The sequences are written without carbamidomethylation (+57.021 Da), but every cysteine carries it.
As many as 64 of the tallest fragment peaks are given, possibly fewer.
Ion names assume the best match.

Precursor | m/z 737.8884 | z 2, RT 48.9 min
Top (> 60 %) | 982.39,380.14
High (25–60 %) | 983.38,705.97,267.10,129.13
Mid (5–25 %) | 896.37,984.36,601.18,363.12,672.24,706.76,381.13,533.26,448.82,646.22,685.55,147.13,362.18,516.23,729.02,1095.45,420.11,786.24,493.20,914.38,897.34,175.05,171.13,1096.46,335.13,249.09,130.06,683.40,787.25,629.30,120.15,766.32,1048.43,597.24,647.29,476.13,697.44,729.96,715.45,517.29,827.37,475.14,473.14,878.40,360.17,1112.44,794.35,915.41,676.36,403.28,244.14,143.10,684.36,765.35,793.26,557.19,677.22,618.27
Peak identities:
mz,ion
175.05,y_1
360.17,y_3
786.24,y_7
982.39,y_9
1095.45,y_10
267.10,b_2
380.14,b_3
493.20,b_4
249.09,b_2-H2O
362.18,b_3-H2O
475.14,y_4 or b_4-H2O
729.02,prec-H2O^2
381.13,b_3 M+1
983.38,y_9 M+1
1096.46,y_10 M+1
Suggested sequence: EHLIPVPVDDNAR (almost certain, 99%)
Formula: C64H103N19O21; Precursor error: +3.2 ppm; Bond coverage: 6 of 12; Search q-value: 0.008; Protein: Uncharacterized protein (A0A913XY70); Protein positions: 315-327; Organism: Exaiptasia diaphana; Observed mass: 1473.762 Da

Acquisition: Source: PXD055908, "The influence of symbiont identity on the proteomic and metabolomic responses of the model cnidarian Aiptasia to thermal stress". The specimen is from Exaiptasia diaphana. Conditions of this sample: material: host tissue fraction (symbionts removed). The protease here was trypsin. MS2 spectra: HCD, acquired on Orbitrap Fusion Lumos. Fragment tolerance: 0.5 m/z.